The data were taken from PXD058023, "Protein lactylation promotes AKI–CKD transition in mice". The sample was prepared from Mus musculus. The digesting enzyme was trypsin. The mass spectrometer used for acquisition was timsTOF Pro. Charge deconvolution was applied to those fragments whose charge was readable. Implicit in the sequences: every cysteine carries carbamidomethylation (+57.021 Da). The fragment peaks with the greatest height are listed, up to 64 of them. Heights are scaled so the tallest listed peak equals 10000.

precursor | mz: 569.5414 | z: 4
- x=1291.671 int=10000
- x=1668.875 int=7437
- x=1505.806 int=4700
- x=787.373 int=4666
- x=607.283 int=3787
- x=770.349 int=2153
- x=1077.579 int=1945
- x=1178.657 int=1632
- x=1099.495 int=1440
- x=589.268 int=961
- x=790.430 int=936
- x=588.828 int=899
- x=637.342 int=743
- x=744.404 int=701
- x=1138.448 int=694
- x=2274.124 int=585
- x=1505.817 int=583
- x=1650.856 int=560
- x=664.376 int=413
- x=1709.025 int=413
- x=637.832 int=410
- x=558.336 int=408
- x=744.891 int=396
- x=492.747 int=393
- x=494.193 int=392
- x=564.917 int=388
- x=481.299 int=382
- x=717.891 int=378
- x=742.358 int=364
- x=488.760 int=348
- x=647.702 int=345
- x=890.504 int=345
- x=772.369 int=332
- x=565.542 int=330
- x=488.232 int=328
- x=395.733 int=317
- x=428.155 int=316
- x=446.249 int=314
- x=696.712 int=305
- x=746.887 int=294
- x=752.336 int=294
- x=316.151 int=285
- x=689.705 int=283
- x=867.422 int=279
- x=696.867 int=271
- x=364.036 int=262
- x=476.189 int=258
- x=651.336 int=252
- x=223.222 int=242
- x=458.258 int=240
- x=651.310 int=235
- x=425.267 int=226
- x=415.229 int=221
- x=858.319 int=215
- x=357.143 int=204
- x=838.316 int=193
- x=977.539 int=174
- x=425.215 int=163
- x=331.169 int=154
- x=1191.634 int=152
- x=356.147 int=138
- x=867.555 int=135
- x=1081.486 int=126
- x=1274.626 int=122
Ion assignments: 425.267 y(3) | 790.430 y(6) | 488.760 y(8)^2 | 1077.579 y(9) | 588.828 y(10)^2 | 1291.671 y(11) | 1505.806 y(12) | 1668.875 y(13) | 494.193 b(5) | 607.283 b(6) | 770.349 b(7) | 492.747 b(8)^2 | 1099.495 b(9) | 1274.626 y(11)-NH3 | 637.342 y(11)-H2O^2 | 637.832 y(11)-NH3^2 | 744.404 y(12)-H2O^2 | 744.891 y(12)-NH3^2 | 1650.856 y(13)-H2O | 476.189 b(5)-H2O | 589.268 b(6)-H2O | 752.336 b(7)-H2O | 1081.486 b(9)-H2O | 316.151 int(DSI) | 357.143 int(PGDS) | 425.215 int(TSVH)
Peptide candidates:
1. HPGDSIYK[+86.0368]DVTSVHLDHLR	very likely
Calculated monoisotopic mass: 2274.1393 Da
Matched intensity: 69%
Protein match: [Pyruvate dehydrogenase [acetyl-transferring]]-phosphatase 2, mitochondrial (Pdp2, Q504M2)
Taxon: Mus musculus
Measured neutral mass: 2274.136 Da